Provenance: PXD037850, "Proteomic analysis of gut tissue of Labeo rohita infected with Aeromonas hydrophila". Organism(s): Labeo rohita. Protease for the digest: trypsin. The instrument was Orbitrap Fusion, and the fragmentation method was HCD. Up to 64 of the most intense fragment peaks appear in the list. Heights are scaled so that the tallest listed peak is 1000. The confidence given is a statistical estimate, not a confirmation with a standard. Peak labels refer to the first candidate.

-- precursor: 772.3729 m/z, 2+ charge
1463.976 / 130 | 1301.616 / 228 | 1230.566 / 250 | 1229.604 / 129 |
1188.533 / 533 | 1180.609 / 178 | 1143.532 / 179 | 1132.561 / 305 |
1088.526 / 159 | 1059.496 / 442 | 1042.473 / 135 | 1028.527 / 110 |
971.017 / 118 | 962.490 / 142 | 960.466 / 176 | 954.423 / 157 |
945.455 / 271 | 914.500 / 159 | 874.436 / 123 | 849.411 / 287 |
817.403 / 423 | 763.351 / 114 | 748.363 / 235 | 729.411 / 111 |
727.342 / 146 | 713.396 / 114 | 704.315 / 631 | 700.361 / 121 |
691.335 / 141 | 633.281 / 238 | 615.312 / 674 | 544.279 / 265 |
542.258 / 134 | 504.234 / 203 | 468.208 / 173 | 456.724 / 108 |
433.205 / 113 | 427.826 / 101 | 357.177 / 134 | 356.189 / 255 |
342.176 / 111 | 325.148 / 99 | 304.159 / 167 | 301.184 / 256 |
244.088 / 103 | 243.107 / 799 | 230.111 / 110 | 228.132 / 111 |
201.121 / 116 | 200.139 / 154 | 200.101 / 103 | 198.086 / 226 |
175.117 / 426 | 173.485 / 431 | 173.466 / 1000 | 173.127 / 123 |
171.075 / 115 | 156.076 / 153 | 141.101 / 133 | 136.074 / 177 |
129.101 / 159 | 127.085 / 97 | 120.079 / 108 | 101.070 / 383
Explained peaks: y1 at 175.12, y2 at 304.16, y3 at 433.21, y4 at 504.23, y5 at 633.28, y6 at 704.32, y7 at 817.40, y8 at 945.46, y9 at 1059.50, y10 at 1188.53, y11 at 1301.62, b2 at 243.11, b3 at 356.19, b6 at 727.34, y9-NH3 at 1042.47, b4-NH3 at 468.21, a1 at 101.07, parent-H2O++ at 763.35, int. NLE at 357.18
Assignment: [Carbamidomethyl]-ANLENQIAEAEER, likely
Measured neutral mass: 1542.731 Da